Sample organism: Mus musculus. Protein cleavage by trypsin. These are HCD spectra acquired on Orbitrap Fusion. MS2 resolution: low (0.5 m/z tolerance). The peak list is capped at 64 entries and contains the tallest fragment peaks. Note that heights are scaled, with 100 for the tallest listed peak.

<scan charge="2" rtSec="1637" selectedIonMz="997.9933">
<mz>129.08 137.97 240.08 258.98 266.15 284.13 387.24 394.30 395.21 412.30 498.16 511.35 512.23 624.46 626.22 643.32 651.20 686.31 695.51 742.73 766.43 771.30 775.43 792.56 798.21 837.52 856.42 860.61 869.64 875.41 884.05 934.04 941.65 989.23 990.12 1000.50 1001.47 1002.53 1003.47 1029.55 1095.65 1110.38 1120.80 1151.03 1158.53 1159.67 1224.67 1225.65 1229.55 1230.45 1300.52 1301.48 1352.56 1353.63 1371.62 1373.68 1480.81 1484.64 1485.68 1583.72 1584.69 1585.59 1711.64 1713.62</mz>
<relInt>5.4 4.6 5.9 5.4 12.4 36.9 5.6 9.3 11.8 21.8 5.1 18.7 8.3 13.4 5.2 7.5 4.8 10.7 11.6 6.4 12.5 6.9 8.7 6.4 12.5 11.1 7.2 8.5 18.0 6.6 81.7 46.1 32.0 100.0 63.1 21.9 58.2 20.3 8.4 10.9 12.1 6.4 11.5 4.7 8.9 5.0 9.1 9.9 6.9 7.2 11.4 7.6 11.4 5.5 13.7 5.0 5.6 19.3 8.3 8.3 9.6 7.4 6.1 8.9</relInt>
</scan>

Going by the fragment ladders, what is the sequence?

The precursor sits at m/z 997.9933 with charge 2+, so the neutral mass is 1993.972 Da.

y ions: C-terminus first, starting mass water plus a proton (19.018):
y2 284.13: +265.11 = possibly H + K/Q
y3 412.30: +128.17 = K/Q
y4 511.35: +99.05 = V
y5 624.46: +113.11 = L/I
y6 695.51: +71.05 = A
y7 766.43: +70.92 = A
y8 837.52: +71.09 = A
y10 1095.65: +258.13 = possibly E + E
y11 1224.67: +129.02 = E
y12 1352.56: +127.89 = K/Q
y13 1480.81: +128.25 = K/Q
Gap between the last y ion and the whole peptide (MH+): 514.17 = a gap (residues unknown)

The b ladder begins at 1.007 (a proton) and is read from the N-terminus:
b? 387.24: +386.23 = a gap (residues unknown)
b? 643.32: +256.08 = possibly K/Q + K/Q
b? 771.30: +127.98 = K/Q
b? 1029.55: +258.25 = possibly E + E
b? 1158.53: +128.98 = E
b? 1229.55: +71.02 = A
b? 1300.52: +70.97 = A
b? 1371.62: +71.10 = A
b? 1484.64: +113.02 = L/I
b? 1583.72: +99.08 = V
b? 1711.64: +127.92 = K/Q
Last b ion to MH+ minus water: 265.33 = possibly H + K/Q

Joining the ladders at b 387.24 and y 1480.81: 127.94 = K/Q
Joining the ladders at b 1029.55 and y 1095.65: 129.21 = E

These steps get as far as [386.23](K/Q)(K/Q)(K/Q)EEEAAALV(K/Q)[265.11], leaving the gaps open. Leu and Ile weigh the same, so both are written L.

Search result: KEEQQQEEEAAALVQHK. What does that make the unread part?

The gap of 386.23 is KEE, calculated 386.180.
The gap of 265.11 is HK, calculated 265.154.
Calculated mass 1993.970 Da; observed 1993.972 Da.

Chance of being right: 0.99
Ion assignments:
y1-H2O 129.08
b2-H2O 240.08
y2-H2O 266.15
y2 284.13
b3 387.24
y3-H2O 394.30
y3-NH3 395.21
y3 412.30
b4-NH3 498.16
y4 511.35
y4 M+1 512.23
y5 624.46
b5-NH3 626.22
b5 643.32
b12++ 686.31
y6 695.51
y7 766.43
b6 771.30
b14++ 792.56
y8 837.52
b15++ 856.42
y15-H2O++ 860.61
y15++ 869.64
y16++ 934.04
p-H2O++ 989.23
a8 1001.47
b8 1029.55
y10 1095.65
b9 1158.53
b9 M+1 1159.67
y11 1224.67
b10 1229.55
b11 1300.52
b11 M+1 1301.48
y12 1352.56
b12 1371.62
y13 1480.81
b13 1484.64
b13 M+1 1485.68
b14 1583.72
b14 M+1 1584.69
b15 1711.64